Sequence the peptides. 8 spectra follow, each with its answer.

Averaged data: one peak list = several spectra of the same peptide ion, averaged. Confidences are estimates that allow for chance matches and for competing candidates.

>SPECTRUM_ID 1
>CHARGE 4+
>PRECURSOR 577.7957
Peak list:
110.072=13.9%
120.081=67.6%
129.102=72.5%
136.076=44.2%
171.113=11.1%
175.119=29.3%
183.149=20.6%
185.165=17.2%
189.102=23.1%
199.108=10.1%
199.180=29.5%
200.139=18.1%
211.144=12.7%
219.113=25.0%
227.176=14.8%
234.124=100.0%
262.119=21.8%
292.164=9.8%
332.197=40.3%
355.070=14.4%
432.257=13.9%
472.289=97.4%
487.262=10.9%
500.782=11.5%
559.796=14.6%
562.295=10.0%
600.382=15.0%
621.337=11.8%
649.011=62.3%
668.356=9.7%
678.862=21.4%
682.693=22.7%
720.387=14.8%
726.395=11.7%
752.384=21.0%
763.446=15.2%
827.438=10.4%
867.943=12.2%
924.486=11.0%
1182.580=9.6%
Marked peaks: y1 (175.119), y4 (472.289), y5 (600.382), y6 (763.446), y9++ (559.796), y14++ (867.943), y15++ (924.486), y16+++ (649.011), y17+++ (682.693), int. PLFRPD (726.395), Imm-F (120.081), Imm-Y (136.076)
Peptide: (cm)-GFTPLFRPDTPEEYKPTVR
Estimated confidence: confident, 99%
Matched intensity: 40%
Stretches of unproven order: G1-F2, F6-T10, P11-E13, P16-V18

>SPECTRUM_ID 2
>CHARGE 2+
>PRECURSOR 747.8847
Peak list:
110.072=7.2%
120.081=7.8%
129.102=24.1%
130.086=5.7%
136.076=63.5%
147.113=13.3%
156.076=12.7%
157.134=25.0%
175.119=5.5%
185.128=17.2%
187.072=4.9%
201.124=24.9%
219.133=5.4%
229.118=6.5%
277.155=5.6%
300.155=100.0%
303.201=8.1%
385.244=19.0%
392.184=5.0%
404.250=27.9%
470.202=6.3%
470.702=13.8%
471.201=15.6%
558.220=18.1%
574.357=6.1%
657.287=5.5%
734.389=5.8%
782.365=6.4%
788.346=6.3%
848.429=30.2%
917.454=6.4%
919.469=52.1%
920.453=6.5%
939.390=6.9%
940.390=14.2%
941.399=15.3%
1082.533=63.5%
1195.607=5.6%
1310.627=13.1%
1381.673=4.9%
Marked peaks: y1 (147.113), y2 (303.201), y3 (404.250), y5 (574.357), y6 (734.389), y7 (848.429), y8 (919.469), y9 (1082.533), y10 (1195.607), y11 (1310.627), y12 (1381.673), b2 (185.128), b3 (300.155), y1-H2O (129.102), y1-NH3 (130.086), a2 (157.134), int. AD (187.072), int. DI-CO (201.124), int. DI (229.118), int. IY (277.155), int. DIY (392.184), Imm-Y (136.076)
Peptide: IADIYANC(cam)GITK(fo)K
Estimated confidence: confident, 98%
Matched intensity: 74%
Stretches of unproven order: G9-I10

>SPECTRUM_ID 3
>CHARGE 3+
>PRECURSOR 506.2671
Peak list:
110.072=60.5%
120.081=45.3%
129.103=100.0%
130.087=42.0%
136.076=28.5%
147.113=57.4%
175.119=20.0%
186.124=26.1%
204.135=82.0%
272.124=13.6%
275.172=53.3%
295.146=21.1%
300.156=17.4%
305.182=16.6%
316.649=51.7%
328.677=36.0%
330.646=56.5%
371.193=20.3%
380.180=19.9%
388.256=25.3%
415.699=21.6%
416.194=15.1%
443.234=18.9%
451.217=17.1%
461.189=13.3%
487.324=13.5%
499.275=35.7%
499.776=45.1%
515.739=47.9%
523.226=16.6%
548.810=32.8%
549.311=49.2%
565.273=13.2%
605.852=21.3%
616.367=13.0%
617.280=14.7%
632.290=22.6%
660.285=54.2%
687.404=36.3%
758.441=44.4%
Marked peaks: y1 (147.113), y2 (204.135), y3 (275.172), y4 (388.256), y5 (487.324), y6 (616.367), y7 (687.404), y8 (758.441), b5 (523.226), b6 (660.285), b6++ (330.646), b7++ (380.180), b8++ (415.699), b9++ (451.217), b10++ (515.739), b11++ (565.273), y1-H2O (129.103), y1-NH3 (130.087), y2-H2O (186.124), a6 (632.290), int. AAE (272.124), int. AEV (300.156), int. VAAE (371.193), int. HEGH (461.189), Imm-H (110.072), b8++ 13C (416.194)
Peptide: (carb)-GVHEGHVAAEVIAGK
Estimated confidence: confident, 99%
Matched intensity: 67%
Stretches of unproven order: G1-G5

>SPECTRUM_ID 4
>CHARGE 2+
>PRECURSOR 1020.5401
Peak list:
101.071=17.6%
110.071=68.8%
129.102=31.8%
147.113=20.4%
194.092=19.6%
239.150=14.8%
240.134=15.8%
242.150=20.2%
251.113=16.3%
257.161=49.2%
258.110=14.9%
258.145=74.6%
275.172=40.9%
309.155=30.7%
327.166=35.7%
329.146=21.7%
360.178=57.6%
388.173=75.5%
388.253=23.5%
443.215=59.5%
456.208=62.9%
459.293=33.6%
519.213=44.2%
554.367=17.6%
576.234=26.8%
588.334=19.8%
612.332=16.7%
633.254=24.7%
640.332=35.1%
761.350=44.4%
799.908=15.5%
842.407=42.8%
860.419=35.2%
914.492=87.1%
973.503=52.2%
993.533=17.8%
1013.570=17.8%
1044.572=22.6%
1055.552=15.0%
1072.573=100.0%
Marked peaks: y1 (147.113), y2 (275.172), y3 (388.253), y4 (459.293), y5 (588.334), y8 (914.492), y9 (1013.570), y1-H2O (129.102), y2-H2O (257.161), y2-NH3 (258.145), int. PTQ-H2O (309.155), int. PTQ (327.166), int. QEA (329.146), int. PTQE (456.208), int. PTQEAI (640.332), Imm-Q (101.071), Imm-H (110.071)
Peptide: KCGHM(ox)GGKVLVPTQEAIQK
Estimated confidence: probable, 90%
Matched intensity: 47%
Stretches of unproven order: K1-L10, P12-Q14

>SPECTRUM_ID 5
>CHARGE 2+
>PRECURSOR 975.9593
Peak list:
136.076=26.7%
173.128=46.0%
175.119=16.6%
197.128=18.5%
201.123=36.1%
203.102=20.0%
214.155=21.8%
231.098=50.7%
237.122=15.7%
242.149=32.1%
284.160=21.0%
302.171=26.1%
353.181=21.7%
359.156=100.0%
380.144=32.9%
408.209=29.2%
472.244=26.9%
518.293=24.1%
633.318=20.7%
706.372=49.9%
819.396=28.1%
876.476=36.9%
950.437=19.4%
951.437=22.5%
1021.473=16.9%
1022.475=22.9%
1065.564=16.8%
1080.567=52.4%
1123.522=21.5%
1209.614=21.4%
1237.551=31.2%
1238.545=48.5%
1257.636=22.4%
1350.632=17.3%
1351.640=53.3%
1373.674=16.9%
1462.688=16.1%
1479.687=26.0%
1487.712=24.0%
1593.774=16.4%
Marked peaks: y5 (518.293), y6 (633.318), y7 (819.396), y8 (950.437), y9 (1021.473), y11 (1237.551), y12 (1350.632), y13 (1479.687), b2 (231.098), b3 (359.156), b4 (472.244), y2-NH3 (201.123), a2 (203.102), y8 13C (951.437)
Peptide: TEQLQ(deam)LDTAMWDTAQAK
Estimated confidence: confident, 99%
Matched intensity: 38%
Stretches of unproven order: T1-E2, D7-T8, T13-K17

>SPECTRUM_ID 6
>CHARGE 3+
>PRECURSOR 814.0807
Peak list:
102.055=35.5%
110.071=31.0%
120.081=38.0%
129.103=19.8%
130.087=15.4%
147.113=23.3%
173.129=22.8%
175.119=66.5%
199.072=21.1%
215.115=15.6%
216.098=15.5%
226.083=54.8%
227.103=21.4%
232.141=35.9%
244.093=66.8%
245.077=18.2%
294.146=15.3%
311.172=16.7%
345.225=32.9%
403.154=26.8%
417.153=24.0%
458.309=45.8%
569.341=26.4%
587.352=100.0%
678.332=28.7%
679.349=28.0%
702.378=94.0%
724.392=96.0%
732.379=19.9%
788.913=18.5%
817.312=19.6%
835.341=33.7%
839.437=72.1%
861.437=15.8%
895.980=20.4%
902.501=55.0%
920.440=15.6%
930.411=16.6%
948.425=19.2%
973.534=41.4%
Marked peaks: y1 (175.119), y2 (232.141), y3 (345.225), y4 (458.309), y5 (587.352), y6 (702.378), y8 (902.501), y9 (973.534), y2-NH3 (215.115), y5-H2O (569.341), Imm-E (102.055)
Peptide: M(ox)YKENITESEILASLDELIGR
Estimated confidence: probable, 90%
Matched intensity: 40%
Stretches of unproven order: M1-L12, S14-L15

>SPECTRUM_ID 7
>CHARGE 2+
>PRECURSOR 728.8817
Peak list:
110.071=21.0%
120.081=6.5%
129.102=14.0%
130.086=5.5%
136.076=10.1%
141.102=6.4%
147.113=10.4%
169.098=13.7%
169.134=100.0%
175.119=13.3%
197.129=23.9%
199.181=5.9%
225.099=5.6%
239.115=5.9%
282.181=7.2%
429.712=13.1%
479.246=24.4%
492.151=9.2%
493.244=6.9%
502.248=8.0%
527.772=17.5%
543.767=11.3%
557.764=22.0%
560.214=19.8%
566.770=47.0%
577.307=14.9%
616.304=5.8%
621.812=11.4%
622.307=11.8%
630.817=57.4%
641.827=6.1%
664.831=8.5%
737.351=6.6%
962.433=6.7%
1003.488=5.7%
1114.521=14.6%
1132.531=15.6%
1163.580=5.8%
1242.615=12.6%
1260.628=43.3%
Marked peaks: y1 (147.113), y7 (737.351), y11 (1163.580), y12 (1260.628), y12++ (630.817), b2 (197.129), y1-H2O (129.102), y1-NH3 (130.086), y6-H2O (622.307), y9-NH3 (962.433), y12-H2O (1242.615), y12-H2O++ (621.812), a2 (169.134), int. PA-CO (141.102), int. PA (169.098), int. PAL (282.181)
Peptide: PVPALNQPGGIVEK with a potassium ion in place of a proton (+37.956 Da); the site is not settled
Estimated confidence: probable, 90%

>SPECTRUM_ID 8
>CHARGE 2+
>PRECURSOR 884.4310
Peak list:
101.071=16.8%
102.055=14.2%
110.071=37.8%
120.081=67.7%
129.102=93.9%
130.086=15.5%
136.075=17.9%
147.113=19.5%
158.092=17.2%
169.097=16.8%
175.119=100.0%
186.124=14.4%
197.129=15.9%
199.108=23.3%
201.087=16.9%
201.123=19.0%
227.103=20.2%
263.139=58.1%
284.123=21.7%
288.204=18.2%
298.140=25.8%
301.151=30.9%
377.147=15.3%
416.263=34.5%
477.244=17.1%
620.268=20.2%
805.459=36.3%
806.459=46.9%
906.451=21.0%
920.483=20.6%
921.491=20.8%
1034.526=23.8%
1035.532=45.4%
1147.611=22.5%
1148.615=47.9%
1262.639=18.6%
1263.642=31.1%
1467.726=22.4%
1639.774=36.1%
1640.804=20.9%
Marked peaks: y1 (175.119), y2 (288.204), y3 (416.263), y6 (805.459), y7 (920.483), y8 (1034.526), y9 (1147.611), y10 (1262.639), y12 (1467.726), y14 (1639.774), b2 (186.124), b3 (301.151), y1-NH3 (158.092), b2-NH3 (169.097), b3-NH3 (284.123), int. NDF (377.147), Imm-Q (101.071), Imm-E (102.055), Imm-F (120.081), y7 13C (921.491), y14 13C (1640.804)
Peptide: KGDGF(deam)DLNDFLEQLR
Estimated confidence: confident, 99%
Matched intensity: 50%
Stretches of unproven order: G4-F5, F10-E12

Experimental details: This one is from Escherichia coli. MS/MS fragmentation: HCD.